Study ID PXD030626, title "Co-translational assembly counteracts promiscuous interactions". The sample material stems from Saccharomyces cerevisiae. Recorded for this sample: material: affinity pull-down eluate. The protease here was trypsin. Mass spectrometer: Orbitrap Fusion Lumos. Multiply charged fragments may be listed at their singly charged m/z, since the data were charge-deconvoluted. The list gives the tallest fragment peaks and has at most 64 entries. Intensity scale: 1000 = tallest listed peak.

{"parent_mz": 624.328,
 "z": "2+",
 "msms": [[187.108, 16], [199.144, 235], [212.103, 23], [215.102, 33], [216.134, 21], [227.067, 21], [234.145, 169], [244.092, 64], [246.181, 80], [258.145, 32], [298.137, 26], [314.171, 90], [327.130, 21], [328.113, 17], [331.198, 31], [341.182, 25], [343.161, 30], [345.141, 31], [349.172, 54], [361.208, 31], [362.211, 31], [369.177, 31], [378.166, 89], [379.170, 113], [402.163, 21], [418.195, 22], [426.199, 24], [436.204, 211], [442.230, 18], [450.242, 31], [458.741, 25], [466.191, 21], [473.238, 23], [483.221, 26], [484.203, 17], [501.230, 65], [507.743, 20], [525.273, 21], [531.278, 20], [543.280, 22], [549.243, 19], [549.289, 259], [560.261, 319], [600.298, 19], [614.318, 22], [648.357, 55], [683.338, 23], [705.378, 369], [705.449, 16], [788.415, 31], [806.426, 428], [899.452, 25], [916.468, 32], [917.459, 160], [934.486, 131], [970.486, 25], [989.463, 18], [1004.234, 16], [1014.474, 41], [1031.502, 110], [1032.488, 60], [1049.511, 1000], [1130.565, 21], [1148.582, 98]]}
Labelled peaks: 187.11 [int. VD-CO], 199.14 [b2], 215.10 [int. VD], 216.13 [y2-H2O], 234.15 [y2], 244.09 [int. DQ], 258.15 [int. TGV], 314.17 [b3], 327.13 [int. DQT-H2O], 343.16 [int. VDQ], 345.14 [int. DQT], 349.17 [y3], 402.16 [int. DQTG], 418.20 [y4-H2O], 436.20 [y4], 442.23 [b4], 458.74 [y9-H2O 2+], 531.28 [y5-H2O], 543.28 [b5], 549.29 [y5], 600.30 [b6], 648.36 [y6], 705.38 [y7], 788.42 [y8-H2O], 806.43 [y8], 916.47 [y9-H2O], 917.46 [y9-NH3], 934.49 [y9], 1031.50 [y10-H2O], 1032.49 [y10-NH3], 1049.51 [y10], 1130.57 [y11-H2O], 1148.58 [y11]
Rank 1: VVDQTGVLSDSK 99%
Modifications: none; Share of listed intensity explained: 75%; Backbone bonds with an ion: 10 of 11; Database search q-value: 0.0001; Source protein: Ubiquitin carboxyl-terminal hydrolase 2 (UBP2, Q01476); Protein positions: 849-860; Protein's organism: Saccharomyces cerevisiae; Precursor neutral mass: 1246.641 Da